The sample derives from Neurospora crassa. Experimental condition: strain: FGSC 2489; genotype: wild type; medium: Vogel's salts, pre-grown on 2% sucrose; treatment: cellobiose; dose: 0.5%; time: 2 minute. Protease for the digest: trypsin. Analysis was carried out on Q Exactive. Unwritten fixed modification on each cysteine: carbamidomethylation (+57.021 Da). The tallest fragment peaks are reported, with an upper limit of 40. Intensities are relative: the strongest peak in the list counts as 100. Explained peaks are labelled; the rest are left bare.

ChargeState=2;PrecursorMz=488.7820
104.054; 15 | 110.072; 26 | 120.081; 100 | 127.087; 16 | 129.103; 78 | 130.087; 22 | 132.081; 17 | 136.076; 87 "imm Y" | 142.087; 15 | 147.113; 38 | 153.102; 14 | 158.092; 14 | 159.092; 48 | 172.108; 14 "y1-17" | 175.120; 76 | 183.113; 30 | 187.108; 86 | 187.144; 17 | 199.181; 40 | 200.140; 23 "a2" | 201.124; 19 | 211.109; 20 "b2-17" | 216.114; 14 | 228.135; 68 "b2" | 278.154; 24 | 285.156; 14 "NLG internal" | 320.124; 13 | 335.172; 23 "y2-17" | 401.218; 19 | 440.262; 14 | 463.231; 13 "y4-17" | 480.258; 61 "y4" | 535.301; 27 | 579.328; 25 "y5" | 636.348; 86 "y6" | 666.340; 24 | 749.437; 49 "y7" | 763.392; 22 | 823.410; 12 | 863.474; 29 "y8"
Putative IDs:
  INLGVGAYR[+14.0157], possible, 40%
Observed mass: 975.549 Da